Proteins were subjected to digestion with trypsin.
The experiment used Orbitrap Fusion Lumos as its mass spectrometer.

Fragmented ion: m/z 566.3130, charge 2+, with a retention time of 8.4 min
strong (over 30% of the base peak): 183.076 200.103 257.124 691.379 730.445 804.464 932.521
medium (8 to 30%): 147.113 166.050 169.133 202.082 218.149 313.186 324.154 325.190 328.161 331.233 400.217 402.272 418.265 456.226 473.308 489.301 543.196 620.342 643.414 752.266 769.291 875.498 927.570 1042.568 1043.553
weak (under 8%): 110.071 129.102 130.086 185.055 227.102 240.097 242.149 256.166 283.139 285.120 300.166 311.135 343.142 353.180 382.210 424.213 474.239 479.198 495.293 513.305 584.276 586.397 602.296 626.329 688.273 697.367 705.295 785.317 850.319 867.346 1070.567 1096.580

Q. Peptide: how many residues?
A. Residues: 12.

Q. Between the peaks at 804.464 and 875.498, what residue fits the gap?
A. The gap equals 71.034 and corresponds to alanine (A), which has a residue mass of 71.037.

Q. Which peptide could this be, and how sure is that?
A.
1. AQGAIAMASIAK - very high

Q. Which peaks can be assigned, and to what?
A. 129.102 -> y1-H2O | 130.086 -> y1-NH3 | 147.113 -> y1 | 183.076 -> b2-NH3 | 200.103 -> b2 | 218.149 -> y2 | 240.097 -> b3-NH3 | 242.149 -> internal-GAI | 256.166 -> internal-AIA | 257.124 -> b3 | 300.166 -> a4 | 311.135 -> b4-NH3 | 313.186 -> internal-GAIA | 328.161 -> b4 | 331.233 -> y3 | 418.265 -> y4 | 489.301 -> y5 | 620.342 -> y6 | 691.379 -> y7 | 804.464 -> y8 | 875.498 -> y9 | 932.521 -> y10 | 1042.568 -> y11-H2O | 1043.553 -> y11-NH3

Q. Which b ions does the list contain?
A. b2, b3 and b4.

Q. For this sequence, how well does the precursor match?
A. Since the calculated m/z is 566.3132, the error works out to -0.3 ppm.